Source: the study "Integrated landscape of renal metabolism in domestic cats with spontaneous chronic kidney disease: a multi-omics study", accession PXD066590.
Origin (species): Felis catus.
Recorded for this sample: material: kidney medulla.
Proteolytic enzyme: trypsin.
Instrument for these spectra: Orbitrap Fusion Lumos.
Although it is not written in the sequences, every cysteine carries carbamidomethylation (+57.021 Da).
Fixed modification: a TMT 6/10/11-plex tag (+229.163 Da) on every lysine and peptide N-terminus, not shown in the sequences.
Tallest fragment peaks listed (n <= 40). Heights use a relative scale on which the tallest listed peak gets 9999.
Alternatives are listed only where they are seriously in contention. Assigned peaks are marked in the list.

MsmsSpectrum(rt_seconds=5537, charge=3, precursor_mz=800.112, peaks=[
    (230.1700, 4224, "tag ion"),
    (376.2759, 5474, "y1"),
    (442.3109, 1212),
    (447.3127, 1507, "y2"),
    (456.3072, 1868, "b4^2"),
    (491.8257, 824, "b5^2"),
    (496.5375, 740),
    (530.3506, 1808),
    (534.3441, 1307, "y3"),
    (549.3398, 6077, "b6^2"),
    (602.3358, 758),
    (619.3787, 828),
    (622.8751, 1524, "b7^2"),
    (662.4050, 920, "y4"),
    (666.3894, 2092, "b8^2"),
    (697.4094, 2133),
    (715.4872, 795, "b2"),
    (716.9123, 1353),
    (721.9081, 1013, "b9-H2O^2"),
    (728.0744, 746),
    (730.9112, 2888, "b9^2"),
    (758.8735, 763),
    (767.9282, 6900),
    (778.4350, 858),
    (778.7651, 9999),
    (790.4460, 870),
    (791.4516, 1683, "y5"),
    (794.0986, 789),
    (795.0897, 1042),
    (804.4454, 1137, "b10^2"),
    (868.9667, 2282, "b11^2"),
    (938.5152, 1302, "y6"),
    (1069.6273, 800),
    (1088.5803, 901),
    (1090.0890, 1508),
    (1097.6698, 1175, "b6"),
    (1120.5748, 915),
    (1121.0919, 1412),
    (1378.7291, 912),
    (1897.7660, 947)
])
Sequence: KQPVADFSEFEQSAK (prob. 0.99)
Elemental formula: C100[13C]12H175N22[15N]3O32
Intensity explained: 50%
Bond coverage: 12 of 14
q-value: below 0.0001
From protein: Semaphorin 4D (SEMA4D, A0ABI7WTC8)
Residues: 777-791
Species: Felis catus
Order taken from the database: K1-Q2, P3-V4